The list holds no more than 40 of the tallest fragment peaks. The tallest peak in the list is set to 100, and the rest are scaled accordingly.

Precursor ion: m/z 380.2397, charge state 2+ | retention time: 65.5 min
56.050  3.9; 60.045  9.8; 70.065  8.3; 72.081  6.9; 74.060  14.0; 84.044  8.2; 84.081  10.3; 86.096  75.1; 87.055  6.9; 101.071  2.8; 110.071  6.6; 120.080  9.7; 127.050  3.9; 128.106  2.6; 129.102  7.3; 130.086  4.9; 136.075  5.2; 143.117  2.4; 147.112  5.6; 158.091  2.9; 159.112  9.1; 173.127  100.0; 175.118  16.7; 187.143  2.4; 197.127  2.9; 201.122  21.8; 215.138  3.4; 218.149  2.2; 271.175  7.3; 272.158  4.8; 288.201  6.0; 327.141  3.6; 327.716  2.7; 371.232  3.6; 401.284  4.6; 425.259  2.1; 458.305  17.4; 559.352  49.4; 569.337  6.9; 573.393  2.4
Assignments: 175.118 (y1 +R) | 288.201 (y2 +L) | 401.284 (y3 +L) | 458.305 (y4 +G) | 559.352 (y5 +T) | 201.122 (b2 +SL) | 158.091 (y1-NH3) | 271.175 (y2-NH3) | 327.716 (y6-H2O++) | 60.045 (a1) | 173.127 (a2) | 371.232 (p-H2O++) | 187.143 (int(LT-CO)) | 197.127 (int(LT-H2O)) | 215.138 (int(LT)) | 272.158 (int(LTG)) | 74.060 (T immonium) | 86.096 (L/I immonium)
Interpretation: SLTGLLR (confidence 0.99)
Modified residues: none
Monoisotopic mass: 758.4650 Da
Precursor error: -0.3 ppm
From protein: Plakophilin 3a (PKP3, A0A671U3G5)

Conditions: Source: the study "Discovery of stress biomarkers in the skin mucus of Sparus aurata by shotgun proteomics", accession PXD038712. The sample was obtained from Sparus aurata. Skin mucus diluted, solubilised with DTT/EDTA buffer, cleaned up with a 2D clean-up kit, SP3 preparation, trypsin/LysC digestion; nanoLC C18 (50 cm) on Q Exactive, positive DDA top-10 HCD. Sample conditions: material: skin mucus; treatment: hypoxia. The protease used was trypsin. Acquisition was done on Q Exactive.